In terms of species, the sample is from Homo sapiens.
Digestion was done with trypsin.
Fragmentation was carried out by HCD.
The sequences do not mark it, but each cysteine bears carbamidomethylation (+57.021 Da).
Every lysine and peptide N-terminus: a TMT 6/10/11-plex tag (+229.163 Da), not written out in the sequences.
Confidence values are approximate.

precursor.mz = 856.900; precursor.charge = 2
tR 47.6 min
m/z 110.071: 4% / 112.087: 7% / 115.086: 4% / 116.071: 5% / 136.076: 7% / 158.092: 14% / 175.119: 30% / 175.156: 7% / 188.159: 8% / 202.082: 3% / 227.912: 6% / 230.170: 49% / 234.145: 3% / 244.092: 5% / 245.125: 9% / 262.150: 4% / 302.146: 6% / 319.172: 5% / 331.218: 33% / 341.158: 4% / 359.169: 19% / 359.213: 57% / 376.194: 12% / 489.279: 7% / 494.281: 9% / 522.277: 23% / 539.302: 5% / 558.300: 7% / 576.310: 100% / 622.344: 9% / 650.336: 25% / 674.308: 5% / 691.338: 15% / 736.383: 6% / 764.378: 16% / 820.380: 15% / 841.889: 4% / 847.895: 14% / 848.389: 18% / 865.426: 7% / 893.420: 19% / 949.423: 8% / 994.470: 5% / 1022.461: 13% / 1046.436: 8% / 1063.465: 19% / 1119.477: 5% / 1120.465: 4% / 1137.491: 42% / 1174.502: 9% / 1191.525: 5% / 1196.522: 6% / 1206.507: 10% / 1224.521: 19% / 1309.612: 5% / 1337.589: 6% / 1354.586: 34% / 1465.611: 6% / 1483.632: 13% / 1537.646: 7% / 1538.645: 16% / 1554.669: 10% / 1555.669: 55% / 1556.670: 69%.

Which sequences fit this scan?
- EYQNEEDSLGGSR, probability 99%

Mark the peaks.
112.087 [imm. R-17], 136.076 [imm. Y], 158.092 [y1-17], 175.119 [y1], 202.082 [internal GGS], 230.170 [intact tag], 244.092 [internal NE], 245.125 [y2-17], 262.150 [y2], 302.146 [y3-17], 319.172 [y3], 331.218 [a1], 359.169 [y4-17], 359.213 [b1], 376.194 [y4], 489.279 [y5], 494.281 [a2], 522.277 [b2], 558.300 [y6-18], 576.310 [y6], 622.344 [a3], 650.336 [b3], 674.308 [y7-17], 691.338 [y7], 736.383 [a4], 764.378 [b4], 820.380 [y8], 847.895 [precursor-18^2+], 848.389 [precursor-17^2+], 865.426 [a5], 893.420 [b5], 949.423 [y9], 994.470 [a6], 1022.461 [b6], 1046.436 [y10-17], 1063.465 [y10], 1119.477 [b7-18], 1120.465 [b7-17], 1137.491 [b7], 1174.502 [y11-17], 1191.525 [y11], 1196.522 [a8], 1206.507 [b8-18], 1224.521 [b8], 1354.586 [y12]

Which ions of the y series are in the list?
y1, y2, y3, y4, y5, y6, y7, y8, y9, y10, y11 and y12.

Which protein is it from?
2-methoxy-6-polyprenyl-1,4-benzoquinol methylase, mitochondrial (COQ5, Q5HYK3), residues 154 to 166.

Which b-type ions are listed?
b1, b2, b3, b4, b5, b6, b7 and b8.

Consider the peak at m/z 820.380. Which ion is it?
The identity of the m/z 820.380 peak is y8: the last 8 residues (EDSLGGSR), charge 1+.